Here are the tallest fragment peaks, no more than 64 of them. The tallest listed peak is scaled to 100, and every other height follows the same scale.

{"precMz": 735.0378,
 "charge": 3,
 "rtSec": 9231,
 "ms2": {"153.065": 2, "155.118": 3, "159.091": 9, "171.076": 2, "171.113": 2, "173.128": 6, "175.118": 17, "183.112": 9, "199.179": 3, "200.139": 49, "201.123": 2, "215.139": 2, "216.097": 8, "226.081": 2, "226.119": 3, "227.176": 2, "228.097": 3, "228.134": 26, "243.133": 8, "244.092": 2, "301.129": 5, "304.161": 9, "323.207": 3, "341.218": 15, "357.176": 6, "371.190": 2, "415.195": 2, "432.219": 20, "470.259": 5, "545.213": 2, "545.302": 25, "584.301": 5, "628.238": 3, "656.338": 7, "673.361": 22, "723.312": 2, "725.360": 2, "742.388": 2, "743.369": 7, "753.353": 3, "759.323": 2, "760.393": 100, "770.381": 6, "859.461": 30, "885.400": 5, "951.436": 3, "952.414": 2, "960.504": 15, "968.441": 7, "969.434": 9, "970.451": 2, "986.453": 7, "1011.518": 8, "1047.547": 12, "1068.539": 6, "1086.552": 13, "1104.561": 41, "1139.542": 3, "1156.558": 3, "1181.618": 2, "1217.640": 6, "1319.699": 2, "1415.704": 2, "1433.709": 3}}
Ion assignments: y(1) +R = 175.118; y(2) +E = 304.161; y(3) +Q = 432.219; y(4) +L = 545.302; y(5) +Q = 673.361; y(6) +S = 760.393; y(7) +V = 859.461; y(8) +T = 960.504; y(9) +S = 1047.547; y(10) +G = 1104.561; y(11) +L = 1217.640; y(13) +DT = 1433.709; b(2) +NL = 228.134; b(3) +L = 341.218; b(4) +E = 470.259; b(5) +N = 584.301; b(6) +W = 770.381; b(7) +D = 885.400; b(8) +T = 986.453; b(10) +LG = 1156.558; y(3)-17 = 415.195; y(5)-17 = 656.338; y(6)-18 = 742.388; y(6)-17 = 743.369; y(10)-18 = 1086.552; y(13)-18 = 1415.704; b(3)-18 = 323.207; b(6)-17 = 753.353; b(8)-18 = 968.441; b(8)-17 = 969.434; b(10)-17 = 1139.542; a(2) = 200.139; LG internal = 171.113; TV-28 internal = 173.128; TV-18 internal = 183.112; LL-28 internal = 199.179; TV internal = 201.123; TL internal = 215.139; SQ internal = 216.097; EN-18 internal = 226.081; LL internal = 227.176; LE internal = 243.133; EN internal = 244.092; NW internal = 301.129; LEN internal = 357.176; LQE internal = 371.190; Imm-W = 159.091
Match: NLLENWDTLGSTVSQLQER - very strong
Molecular formula: C94H151N27O34 | Error: -0.0 ppm | Intensity explained: 92% | Backbone bonds with an ion: 17 of 18

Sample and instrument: Digestion: trypsin. Acquired on Q Exactive Plus.